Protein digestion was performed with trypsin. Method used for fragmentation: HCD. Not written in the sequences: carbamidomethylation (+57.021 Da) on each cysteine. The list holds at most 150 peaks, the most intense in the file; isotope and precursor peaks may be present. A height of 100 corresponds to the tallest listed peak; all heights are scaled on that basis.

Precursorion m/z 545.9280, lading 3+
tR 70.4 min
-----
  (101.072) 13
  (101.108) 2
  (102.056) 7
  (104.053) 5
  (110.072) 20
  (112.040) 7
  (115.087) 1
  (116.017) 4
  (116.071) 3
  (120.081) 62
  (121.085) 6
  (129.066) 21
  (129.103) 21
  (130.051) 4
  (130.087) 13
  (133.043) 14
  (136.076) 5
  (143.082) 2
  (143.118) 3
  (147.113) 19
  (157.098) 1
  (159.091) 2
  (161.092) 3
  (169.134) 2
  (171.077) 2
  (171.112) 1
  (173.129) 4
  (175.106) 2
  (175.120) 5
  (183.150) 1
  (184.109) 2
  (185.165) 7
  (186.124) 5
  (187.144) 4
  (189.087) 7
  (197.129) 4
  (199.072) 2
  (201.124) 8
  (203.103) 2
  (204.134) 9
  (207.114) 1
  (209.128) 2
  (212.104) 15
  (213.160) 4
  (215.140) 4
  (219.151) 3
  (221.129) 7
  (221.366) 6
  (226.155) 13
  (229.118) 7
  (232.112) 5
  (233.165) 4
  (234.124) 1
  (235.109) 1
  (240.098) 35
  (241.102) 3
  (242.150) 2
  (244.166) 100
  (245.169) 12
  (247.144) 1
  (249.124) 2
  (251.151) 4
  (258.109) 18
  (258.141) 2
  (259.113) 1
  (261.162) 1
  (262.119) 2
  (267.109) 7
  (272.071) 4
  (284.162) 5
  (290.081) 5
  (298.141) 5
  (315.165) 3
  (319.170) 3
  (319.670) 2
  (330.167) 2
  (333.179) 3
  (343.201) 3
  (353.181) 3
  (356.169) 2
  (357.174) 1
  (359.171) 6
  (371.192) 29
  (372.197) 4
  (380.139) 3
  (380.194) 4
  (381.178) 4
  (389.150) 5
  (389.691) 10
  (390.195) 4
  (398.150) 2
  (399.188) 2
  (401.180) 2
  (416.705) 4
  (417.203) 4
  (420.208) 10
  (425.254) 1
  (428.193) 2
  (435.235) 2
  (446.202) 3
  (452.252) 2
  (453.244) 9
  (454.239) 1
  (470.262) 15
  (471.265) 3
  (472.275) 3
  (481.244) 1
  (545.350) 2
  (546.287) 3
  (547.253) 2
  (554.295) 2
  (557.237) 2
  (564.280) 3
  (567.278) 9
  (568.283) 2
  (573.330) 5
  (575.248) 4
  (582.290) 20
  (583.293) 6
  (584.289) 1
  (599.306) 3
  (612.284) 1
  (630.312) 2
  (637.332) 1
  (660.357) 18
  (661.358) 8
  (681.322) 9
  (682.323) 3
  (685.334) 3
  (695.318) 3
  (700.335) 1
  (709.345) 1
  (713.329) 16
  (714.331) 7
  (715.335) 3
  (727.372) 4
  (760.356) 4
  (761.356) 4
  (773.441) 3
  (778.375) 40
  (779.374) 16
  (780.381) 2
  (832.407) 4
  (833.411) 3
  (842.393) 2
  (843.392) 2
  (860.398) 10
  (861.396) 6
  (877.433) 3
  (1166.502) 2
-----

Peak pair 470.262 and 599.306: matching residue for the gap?
The spacing comes out at 129.044. That corresponds to glutamate (E), residue mass 129.043.

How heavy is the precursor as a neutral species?
The expression (m/z − 1.00728) × 3 evaluates to 1634.762 Da.

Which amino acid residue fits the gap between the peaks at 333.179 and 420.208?
The gap equals 87.029 and corresponds to serine (S), which has a residue mass of 87.032.

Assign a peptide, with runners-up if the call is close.
[Acetyl]-SQLVECVPNFSEGK
Est. probability: 0.99

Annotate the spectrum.
imm(Q) (101.072) | imm(K) (101.108) | a1+ (102.056) | imm(F) (120.081) | imm(F) M+1 (121.085) | y1-H2O+ (129.103) | b1+ (130.051) | y1-NH3+ (130.087) | imm(C(cam)) (133.043) | y1+ (147.113) | y2-H2O+ (186.124) | y2+ (204.134) | b2-H2O+ (240.098) | b2-H2O+ M+1 (241.102) | b2+ (258.109) | b2+ M+1 (259.113) | y3-H2O+ (315.165) | y3+ (333.179) | a3+ (343.201) | b3-H2O+ (353.181) | internal PNF (359.171) | b3+ (371.192) | b3+ M+1 (372.197) | y7-NH3++ (381.178) | internal VEC (389.150) | y7++ (389.691) | y7++ M+1 (390.195) | y4+ (420.208) | internal PNFS (446.202) | b4-H2O+ (452.252) | b4+ (470.262) | b4+ M+1 (471.265) | y5+ (567.278) | y5+ M+1 (568.283) | y10-NH3++ (575.248) | b5+ (599.306) | y6+ (681.322) | y6+ M+1 (682.323) | y7+ (778.375) | y7+ M+1 (779.374) | y7+ M+2 (780.381)

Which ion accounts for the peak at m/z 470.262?
Peak m/z 470.262 -> b4+: the first 4 residues (SQLV), charge 1+.

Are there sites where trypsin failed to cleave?
Zero.

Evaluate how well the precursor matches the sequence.
Referenced to the computed m/z of 545.9276, the error is +0.7 ppm.

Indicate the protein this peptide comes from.
Formimidoyltransferase-cyclodeaminase (FTCD, O95954), residues 2 to 15.